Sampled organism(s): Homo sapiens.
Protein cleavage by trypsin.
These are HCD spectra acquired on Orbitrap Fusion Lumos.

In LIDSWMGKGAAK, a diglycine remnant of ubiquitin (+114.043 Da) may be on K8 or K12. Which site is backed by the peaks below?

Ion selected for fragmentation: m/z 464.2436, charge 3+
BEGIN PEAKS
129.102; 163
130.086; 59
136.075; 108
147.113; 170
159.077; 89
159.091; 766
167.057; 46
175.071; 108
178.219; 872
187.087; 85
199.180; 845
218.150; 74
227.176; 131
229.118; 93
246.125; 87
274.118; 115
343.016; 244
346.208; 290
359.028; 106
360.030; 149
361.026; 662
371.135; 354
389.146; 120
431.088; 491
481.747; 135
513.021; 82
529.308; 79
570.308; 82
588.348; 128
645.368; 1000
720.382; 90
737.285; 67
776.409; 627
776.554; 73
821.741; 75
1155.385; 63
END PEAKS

Modified at K8: LIDSWMGK(+114.04)GAAK. Localization to K8 is in line with y1 at 147.113, y2 at 218.150 and y4 at 346.208; localization to K12 is not.

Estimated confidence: 0.99
Annotation:
| m/z | ion |
|---|---|
| 645.37 | y6 |
| 199.18 | a2 |
| 159.09 | imm(W) |
| 776.41 | y7 |
| 371.14 | int(DSW-H2O) |
| 346.21 | y4 |
| 147.11 | y1 |
| 129.10 | y1-H2O |
| 481.75 | y8(2+) |
| 227.18 | b2 |
| 588.35 | y5 |
| 389.15 | int(DSW) |
| 274.12 | int(SW) |
| 229.12 | int(ID) |
| 246.13 | int(SW-CO) |
| 218.15 | y2 |
| 130.09 | y1-NH3 |